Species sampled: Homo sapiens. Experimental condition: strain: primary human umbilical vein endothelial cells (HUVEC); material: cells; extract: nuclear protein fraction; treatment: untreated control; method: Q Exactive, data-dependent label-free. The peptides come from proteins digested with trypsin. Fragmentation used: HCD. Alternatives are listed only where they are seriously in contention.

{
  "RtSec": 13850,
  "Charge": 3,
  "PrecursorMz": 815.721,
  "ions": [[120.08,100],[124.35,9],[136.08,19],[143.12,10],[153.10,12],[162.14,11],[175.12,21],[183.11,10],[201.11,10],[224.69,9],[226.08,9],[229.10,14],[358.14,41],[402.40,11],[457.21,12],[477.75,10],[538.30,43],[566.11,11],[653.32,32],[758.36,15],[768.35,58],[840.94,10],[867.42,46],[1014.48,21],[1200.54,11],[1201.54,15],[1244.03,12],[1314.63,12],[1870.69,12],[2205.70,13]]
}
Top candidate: AGVPMEVMGLM[Oxidation]LGEFVDDYTVR
Chance of being right: 35%
Not ruled out: AGVPMEVM[Oxidation]GLMLGEFVDDYTVR [25%]; AGVPM[Oxidation]EVMGLMLGEFVDDYTVR [25%]
Measured neutral mass: 2444.141 Da
Matched peaks, taking the likeliest candidate: F immonium = 120.08, Y immonium = 136.08, y1 = 175.12, PM-28 internal = 201.11, PM internal = 229.10, PME internal = 358.14, VPME internal = 457.21, y4 = 538.30, y5 = 653.32, y6 = 768.35, y7 = 867.42, y8 = 1014.48, y10 = 1200.54, y10 13C = 1201.54